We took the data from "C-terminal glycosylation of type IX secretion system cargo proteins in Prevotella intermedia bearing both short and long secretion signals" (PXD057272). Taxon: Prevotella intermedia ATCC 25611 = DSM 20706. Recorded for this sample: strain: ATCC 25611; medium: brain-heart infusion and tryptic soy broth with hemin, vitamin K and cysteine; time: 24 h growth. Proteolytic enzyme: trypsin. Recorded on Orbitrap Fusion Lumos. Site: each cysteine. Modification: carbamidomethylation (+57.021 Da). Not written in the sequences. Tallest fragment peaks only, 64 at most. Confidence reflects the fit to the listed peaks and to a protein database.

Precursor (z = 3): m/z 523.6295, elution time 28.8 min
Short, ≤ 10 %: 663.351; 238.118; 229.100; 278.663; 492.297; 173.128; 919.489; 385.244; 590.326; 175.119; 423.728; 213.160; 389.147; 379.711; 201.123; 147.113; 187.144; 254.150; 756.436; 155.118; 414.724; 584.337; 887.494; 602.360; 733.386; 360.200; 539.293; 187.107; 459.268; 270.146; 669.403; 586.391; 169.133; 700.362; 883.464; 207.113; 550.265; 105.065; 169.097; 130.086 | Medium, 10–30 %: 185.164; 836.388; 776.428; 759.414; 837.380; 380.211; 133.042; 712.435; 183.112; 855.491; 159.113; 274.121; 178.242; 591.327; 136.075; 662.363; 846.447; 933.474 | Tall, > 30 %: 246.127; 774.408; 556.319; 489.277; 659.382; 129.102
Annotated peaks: y1 +R (175.119), y3 +NA (360.200), y4 +V (459.268), y5 +P (556.319), y5 2+ (278.663), y6 +I (669.403), y7 +S (756.436), b2 +SV (187.107), b6 (700.362), b12 2+ (662.363), y5-NH3 (539.293), b2-H2O (169.097), a2 (159.113)
Sequence: SVKQEQLSIPVNAR (0.70); alternatively SVKQEQISIPVNAR (0.30)
Measured neutral mass: 1567.867 Da
Probable second peptide in the scan: CIDGITVNR/2 at m/z 524.27, with b2 (274.121), b3 (389.147), y4 (489.277), y5 (602.360), y6 (659.382), y7 (774.408), y8 (887.494)